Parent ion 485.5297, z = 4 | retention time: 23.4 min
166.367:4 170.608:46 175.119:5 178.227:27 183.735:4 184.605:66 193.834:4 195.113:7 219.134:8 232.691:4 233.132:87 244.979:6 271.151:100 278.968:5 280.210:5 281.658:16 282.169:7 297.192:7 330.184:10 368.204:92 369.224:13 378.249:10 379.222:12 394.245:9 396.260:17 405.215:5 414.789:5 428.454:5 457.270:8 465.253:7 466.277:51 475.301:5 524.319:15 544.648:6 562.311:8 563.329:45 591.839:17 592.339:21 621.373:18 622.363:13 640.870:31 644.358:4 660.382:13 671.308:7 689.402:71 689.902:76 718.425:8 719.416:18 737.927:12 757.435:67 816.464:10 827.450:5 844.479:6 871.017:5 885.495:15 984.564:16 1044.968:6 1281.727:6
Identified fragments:
- 175.119: y(1)
- 369.224: y(3)
- 466.277: y(4)
- 563.329: y(5)
- 282.169: y(5)^2
- 660.382: y(6)
- 757.435: y(7)
- 379.222: y(7)^2
- 885.495: y(8)
- 984.564: y(9)
- 640.870: y(12)^2
- 689.402: y(13)^2
- 737.927: y(14)^2
- 271.151: b(3)
- 368.204: b(4)
- 184.605: b(4)^2
- 465.253: b(5)
- 233.132: b(5)^2
- 562.311: b(6)
- 281.658: b(6)^2
- 330.184: b(7)^2
- 827.450: b(9)
- 591.839: b(12)^2
- 195.113: internal PP
- 297.192: internal PAK
- 394.245: internal PPAK
- 396.260: internal PAKV
- 524.319: internal PAKVQ
- 621.373: internal PPAKVQ
- 592.339: b(12)^2 M+1
- 689.902: y(13)^2 M+1
Ranking:
* RGGPPPPPAKVQPPPPPPR	0.99
Calculated monoisotopic mass: 1938.0952 Da | Protein: Uncharacterized protein (A0A8W8K5F0) | Residues: 46-64 | Order taken from the database: R1-G3, P8-A9

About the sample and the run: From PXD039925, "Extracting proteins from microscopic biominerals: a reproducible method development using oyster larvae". Species sampled: Magallana hongkongensis. Sample details: material: larval shell; time: larva. Digestion protease: trypsin. Acquired on Orbitrap Fusion Lumos with HCD.